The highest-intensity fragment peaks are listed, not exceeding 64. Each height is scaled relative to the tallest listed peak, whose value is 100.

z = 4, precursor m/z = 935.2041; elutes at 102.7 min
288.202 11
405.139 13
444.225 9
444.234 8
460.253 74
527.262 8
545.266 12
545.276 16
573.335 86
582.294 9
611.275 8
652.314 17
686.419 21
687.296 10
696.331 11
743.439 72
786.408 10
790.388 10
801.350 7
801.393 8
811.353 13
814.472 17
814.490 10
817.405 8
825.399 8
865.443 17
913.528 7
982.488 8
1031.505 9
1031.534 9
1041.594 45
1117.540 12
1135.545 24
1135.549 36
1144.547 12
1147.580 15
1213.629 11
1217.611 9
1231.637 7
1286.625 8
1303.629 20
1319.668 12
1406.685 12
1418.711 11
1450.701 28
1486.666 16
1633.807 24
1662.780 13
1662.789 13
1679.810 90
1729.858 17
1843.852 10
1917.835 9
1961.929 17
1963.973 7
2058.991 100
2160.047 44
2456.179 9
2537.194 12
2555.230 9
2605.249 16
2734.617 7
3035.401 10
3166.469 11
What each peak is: 288.202 (y(2) +IR), 460.253 (y(4) +GD), 573.335 (y(5) +I), 686.419 (y(6) +I), 743.439 (y(7) +G), 814.472 (y(8) +A), 1147.580 (y(10) +DW[Dioxidation]), 1319.668 (y(12) +TA), 1406.685 (y(13) +S), 825.399 (y(15)(2+) +GW), 1961.929 (y(18) +PSQ), 2058.991 (y(19) +P), 2160.047 (y(20) +T), 1144.547 (y(21)(2+) +Q), 582.294 (b(5)), 696.331 (b(6) +N), 811.353 (b(7) +D), 1135.545 (b(10) +PNL), 1303.629 (b(12) +PA), 1450.701 (b(13) +F), 1679.810 (b(15) +QT), 1117.540 (b(10)-18), 1286.625 (b(12)-17), 1662.780 (b(15)-17), 3035.401 (b(28)-17), 405.139 (internal ADW[Dioxidation]), 444.225 (internal PAFQ)
Putative peptide: TYGFLNDPNLPAFQTPPSQGWSTADW[Dioxidation]AGIIGDIR (strong)
Formula: C170H245N43O53; Matched intensity: 62%; Bond coverage: 19 of 33; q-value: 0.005; Measured neutral mass: 3736.787 Da; Residues whose order the peaks leave open: T1-L5, P8-L10, P11-A12, P17-Q19, G20-W21, T23-A24, D25-W26, G31-D32, I33-R34

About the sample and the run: Septimatrevirus and Pbunavirus phages were isolated and characterized for host range against carbapenem-resistant Pseudomonas aeruginosa, cytotoxicity and cocktail stability. Proteomics was used to characterize a purified phage preparation (virion proteins); a single run is deposited. Enzyme used for proteolysis: trypsin. These spectra were measured on timsTOF HT.